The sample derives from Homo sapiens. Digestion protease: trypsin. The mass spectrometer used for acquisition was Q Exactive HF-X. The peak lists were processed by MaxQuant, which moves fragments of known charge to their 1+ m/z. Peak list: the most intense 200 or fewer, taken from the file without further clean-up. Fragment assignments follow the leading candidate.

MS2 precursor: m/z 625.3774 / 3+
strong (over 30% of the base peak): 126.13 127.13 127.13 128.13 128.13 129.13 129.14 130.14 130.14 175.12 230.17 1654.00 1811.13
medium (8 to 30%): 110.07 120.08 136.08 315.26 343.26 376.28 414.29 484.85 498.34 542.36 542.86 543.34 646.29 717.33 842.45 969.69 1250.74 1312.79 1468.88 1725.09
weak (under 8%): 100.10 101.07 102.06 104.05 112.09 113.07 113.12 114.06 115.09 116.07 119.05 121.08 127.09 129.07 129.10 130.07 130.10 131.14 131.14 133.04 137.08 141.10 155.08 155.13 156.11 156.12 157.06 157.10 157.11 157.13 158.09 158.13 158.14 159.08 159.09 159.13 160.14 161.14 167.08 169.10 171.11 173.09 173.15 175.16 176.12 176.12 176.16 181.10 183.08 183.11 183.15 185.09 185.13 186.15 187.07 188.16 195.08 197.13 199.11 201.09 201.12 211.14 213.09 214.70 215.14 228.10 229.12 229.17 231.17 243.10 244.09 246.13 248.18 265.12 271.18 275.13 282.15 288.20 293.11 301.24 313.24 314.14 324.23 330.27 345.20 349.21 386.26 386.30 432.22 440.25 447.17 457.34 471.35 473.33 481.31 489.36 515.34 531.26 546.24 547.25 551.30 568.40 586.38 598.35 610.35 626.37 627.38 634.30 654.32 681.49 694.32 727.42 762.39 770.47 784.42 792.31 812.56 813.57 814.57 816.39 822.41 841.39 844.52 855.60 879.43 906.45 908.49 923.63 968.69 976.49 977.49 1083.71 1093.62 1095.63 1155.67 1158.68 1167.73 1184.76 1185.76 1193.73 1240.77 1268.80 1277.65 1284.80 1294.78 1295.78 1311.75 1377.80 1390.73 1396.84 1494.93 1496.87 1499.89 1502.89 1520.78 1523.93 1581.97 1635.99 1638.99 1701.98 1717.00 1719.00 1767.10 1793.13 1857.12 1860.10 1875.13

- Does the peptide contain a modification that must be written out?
  Yes, it has a TMT 6/10/11-plex tag on the N-terminus, oxidation on M4 and a TMT 6/10/11-plex tag on K8.

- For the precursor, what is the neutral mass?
  Subtract 1.00728 from the m/z and multiply the result by 3: 1873.110 Da.

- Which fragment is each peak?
  * 175.12 = y1 +R
* 288.20 = y2 +L
* 498.34 = y4 +PI
* 855.60 = y5 +K[TMT6plex]
* 968.69 = y6 +I
* 484.85 = y6++
* 1083.71 = y7 +D
* 542.36 = y7++
* 1184.76 = y8 +T
* 343.26 = b1 +[TMT6plex]-I
* 414.29 = b2 +A
* 543.34 = b3 +E
* 906.45 = b6 +M[Oxidation]TD
* 157.11 = y1-H2O
* 158.09 = y1-NH3
* 271.18 = y2-NH3
* 481.31 = y4-NH3
* 1167.73 = y8-NH3
* 1396.84 = y10-CH4SO
* 626.37 = b4-CH4SO
* 727.42 = b5-CH4SO
* 842.45 = b6-CH4SO
* 1312.79 = b8-CH4SO
* 315.26 = a1
* 386.30 = a2
* 515.34 = a3
* 324.23 = int(PIL)
* 568.40 = int(IK[TMT6plex]P)
* 586.38 = int(DIK[TMT6plex])
* 681.49 = int(IK[TMT6plex]PI)
* 102.06 = E immonium
* 104.05 = M immonium
* 112.09 = R-NH3 immonium
* 230.17 = intact tag
* 126.13 = tag reporter
* 127.13 = tag reporter
* 127.13 = tag reporter
* 128.13 = tag reporter
* 128.13 = tag reporter
* 129.13 = tag reporter
* 129.14 = tag reporter
* 130.14 = tag reporter
* 130.14 = tag reporter
* 131.14 = tag reporter
* 131.14 = tag reporter
* 176.12 = y1 isotope
* 231.17 = intact tag isotope
* 542.86 = y7++ isotope

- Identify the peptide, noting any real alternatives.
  {"[TMT6plex]-IAEM[Oxidation]TDIK[TMT6plex]PILR": "99%"}

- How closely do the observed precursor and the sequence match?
  Computed m/z 625.3777, giving -0.5 ppm error.